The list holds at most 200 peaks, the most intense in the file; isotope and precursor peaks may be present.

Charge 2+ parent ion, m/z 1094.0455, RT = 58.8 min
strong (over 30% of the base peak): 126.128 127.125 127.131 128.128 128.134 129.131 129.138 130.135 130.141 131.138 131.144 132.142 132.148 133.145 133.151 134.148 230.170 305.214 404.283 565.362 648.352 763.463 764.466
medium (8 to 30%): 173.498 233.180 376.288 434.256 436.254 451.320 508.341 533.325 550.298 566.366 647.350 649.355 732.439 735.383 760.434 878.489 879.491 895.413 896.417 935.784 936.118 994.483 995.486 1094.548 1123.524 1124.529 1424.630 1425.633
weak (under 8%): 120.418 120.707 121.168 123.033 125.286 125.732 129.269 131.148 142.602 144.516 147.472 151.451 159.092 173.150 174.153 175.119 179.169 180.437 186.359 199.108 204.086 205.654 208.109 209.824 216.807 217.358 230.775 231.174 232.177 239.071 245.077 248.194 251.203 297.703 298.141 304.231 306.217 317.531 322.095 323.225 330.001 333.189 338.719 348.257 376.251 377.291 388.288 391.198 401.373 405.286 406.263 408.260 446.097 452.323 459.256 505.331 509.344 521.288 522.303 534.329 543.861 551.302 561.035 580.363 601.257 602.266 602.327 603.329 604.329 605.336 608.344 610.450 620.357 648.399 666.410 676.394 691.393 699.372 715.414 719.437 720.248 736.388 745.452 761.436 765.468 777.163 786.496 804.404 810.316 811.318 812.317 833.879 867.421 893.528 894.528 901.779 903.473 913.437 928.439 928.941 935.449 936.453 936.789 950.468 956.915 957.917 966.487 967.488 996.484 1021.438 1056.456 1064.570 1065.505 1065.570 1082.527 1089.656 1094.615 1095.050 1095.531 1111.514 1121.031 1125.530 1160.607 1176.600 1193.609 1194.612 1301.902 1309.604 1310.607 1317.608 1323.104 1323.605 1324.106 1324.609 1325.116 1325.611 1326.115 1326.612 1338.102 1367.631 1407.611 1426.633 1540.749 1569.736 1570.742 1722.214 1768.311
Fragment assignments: 451.320 (y1); 508.341 (y2); 565.362 (y3); 666.410 (y4); 763.463 (y5); 878.489 (y6); 1064.570 (y7); 1193.609 (y8); 404.283 (b1); 533.325 (b2); 648.352 (b3); 735.383 (b4); 895.413 (b5); 994.483 (b6); 1123.524 (b7); 1309.604 (b8); 1424.630 (b9); 648.399 (y4-H2O); 745.452 (y5-H2O); 376.288 (a1); 505.331 (a2); 620.357 (a3); 867.421 (a5); 966.487 (a6); 1095.531 (a7); 199.108 (internal PT); 245.077 (internal ED); 159.092 (imm W); 305.214 (tag ion); 126.128 (reporter); 127.125 (reporter); 127.131 (reporter); 128.128 (reporter); 128.134 (reporter); 129.131 (reporter); 129.138 (reporter); 130.135 (reporter); 130.141 (reporter); 131.138 (reporter); 131.144 (reporter); 131.148 (reporter); 132.142 (reporter); 132.148 (reporter); 133.145 (reporter); 133.151 (reporter); 134.148 (reporter); 306.217 (tag ion 13C); 377.291 (a1 13C); 405.286 (b1 13C); 452.323 (y1 13C); 509.344 (y2 13C); 534.329 (b2 13C); 566.366 (y3 13C); 649.355 (b3 13C); 736.388 (b4 13C); 764.466 (y5 13C); 765.468 (y5 13C2); 879.491 (y6 13C); 896.417 (b5 13C); 967.488 (a6 13C); 995.486 (b6 13C); 996.484 (b6 13C2); 1065.570 (y7 13C); 1124.529 (b7 13C); 1125.530 (b7 13C2); 1310.607 (b8 13C); 1425.633 (b9 13C); 1426.633 (b9 13C2)
Ranking:
1. (tmtpro)-VEDSC(cam)VEWDPTGGK(tmtpro) (99%)
Mods: a TMTpro tag on the N-terminus, carbamidomethylation on C5 and a TMTpro tag on K14
Monoisotopic mass: 2186.0811 Da
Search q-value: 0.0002
Species: Rattus norvegicus
Stretches of unproven order: none

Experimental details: The sample is from Rattus norvegicus. Digest: trypsin. Spectra from Orbitrap Fusion, fragmentation method HCD.